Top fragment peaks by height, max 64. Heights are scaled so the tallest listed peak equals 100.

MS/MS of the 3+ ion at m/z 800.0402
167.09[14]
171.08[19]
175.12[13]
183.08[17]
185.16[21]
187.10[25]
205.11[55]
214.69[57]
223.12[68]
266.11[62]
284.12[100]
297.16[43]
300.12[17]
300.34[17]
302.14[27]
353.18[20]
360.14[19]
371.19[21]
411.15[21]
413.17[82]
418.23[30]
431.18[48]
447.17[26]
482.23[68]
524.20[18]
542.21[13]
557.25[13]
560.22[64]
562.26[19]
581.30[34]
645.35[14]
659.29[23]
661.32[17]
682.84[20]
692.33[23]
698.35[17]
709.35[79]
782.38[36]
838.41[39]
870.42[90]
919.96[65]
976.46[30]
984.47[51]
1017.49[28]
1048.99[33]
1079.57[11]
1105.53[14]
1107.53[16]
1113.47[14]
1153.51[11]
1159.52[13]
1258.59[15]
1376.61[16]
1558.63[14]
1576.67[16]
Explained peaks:
482.23 → y_4
581.30 → y_5
709.35 → y_6
698.35 → y_12^2
870.42 → y_15^2
919.96 → y_16^2
984.47 → y_17^2
1048.99 → y_18^2
302.14 → b_3
431.18 → b_4
560.22 → b_5
659.29 → b_6
1159.52 → b_10
1576.67 → b_14
418.23 → y_4-CH4SO
692.33 → y_6-NH3
183.08 → b_2-H2O
284.12 → b_3-H2O
413.17 → b_4-H2O
542.21 → b_5-H2O
360.14 → int. TEE
447.17 → int. STEE
Possible peptides:
1. (ac)-ASTEEVSQERSENSIQVSM(ox)TK, secure
Chemical formula: C95H160N28O42S
Theoretical neutral mass: 2397.0966 Da
Explained intensity: 53%
Bond coverage: 10 of 20
Source protein: Endonuclease ALBA3 (ALBA3, Q8IJX8)
Stretches of unproven order: A1-T3, S7-E9, S11-S14, S18-K21

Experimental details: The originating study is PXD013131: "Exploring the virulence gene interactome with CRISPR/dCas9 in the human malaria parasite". Source organism: Plasmodium falciparum 3D7. The study identifies proteins associated with var virulence gene regulatory elements in Plasmodium falciparum by targeting a tagged, catalytically inactive Cas9 to var promoters or introns, cross-linking, and immunoprecipitating chromatin for label-free proteomics. A non-targeted dCas9 strain served as background control, with replicate immunoprecipitations per strain. Protein cleavage by trypsin. Instrument: Q Exactive HF-X; fragmentation: HCD.